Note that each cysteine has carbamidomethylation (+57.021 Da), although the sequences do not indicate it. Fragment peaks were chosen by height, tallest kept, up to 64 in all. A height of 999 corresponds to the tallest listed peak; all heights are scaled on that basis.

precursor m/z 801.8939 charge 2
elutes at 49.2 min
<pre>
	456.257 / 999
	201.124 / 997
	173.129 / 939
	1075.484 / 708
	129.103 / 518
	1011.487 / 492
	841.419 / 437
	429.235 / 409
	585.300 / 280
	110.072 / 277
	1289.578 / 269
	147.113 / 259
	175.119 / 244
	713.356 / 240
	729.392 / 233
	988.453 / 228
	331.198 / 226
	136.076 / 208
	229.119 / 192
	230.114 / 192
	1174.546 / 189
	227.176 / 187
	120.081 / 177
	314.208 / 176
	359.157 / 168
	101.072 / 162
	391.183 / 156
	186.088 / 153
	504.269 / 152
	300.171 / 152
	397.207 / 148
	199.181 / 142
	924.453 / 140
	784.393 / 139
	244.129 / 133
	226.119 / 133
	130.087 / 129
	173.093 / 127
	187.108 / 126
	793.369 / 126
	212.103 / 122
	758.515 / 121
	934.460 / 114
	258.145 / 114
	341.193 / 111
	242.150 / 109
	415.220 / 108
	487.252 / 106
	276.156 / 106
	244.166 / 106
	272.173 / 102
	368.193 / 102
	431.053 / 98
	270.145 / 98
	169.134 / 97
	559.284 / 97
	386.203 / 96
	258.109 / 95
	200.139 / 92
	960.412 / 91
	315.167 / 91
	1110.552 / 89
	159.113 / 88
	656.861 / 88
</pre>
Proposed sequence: SILDVSM(ox)GAQEPSRP
Conf.: 0.99
Other contenders: none
PTMs: oxidation on M7
Theoretical neutral mass: 1601.7719 Da
Mass error: +0.8 ppm
Intensity explained: 60%
Protein: Tumor necrosis factor alpha-induced protein 2 (TNFAIP2, Q03169)
Species: Homo sapiens
Precursor neutral mass: 1601.773 Da
Order taken from the database: S1-I2, P12-S13, R14-P15
Peaks accounted for: {"272.173": "y2", "456.257": "y4", "585.300": "y5", "713.356": "y6", "784.393": "y7", "841.419": "y8", "988.453": "y9", "1075.484": "y10", "1174.546": "y11", "1289.578": "y12", "201.124": "b2", "314.208": "b3", "429.235": "b4", "341.193": "y3-H2O", "924.453": "y9-CH4SO", "1011.487": "y10-CH4SO", "1110.552": "y11-CH4SO", "173.129": "a2", "159.113": "int VS-CO", "187.108": "int VS", "199.181": "int IL-CO", "227.176": "int IL", "229.119": "int LD", "230.114": "int QE-CO", "258.109": "int QE", "415.220": "int LDVS", "101.072": "Imm-Q"}

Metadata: Sample organism: Homo sapiens. Experimental condition: material: bladder tissue; method: LC-MS/MS, Q Exactive HF. Acquired with HCD fragmentation.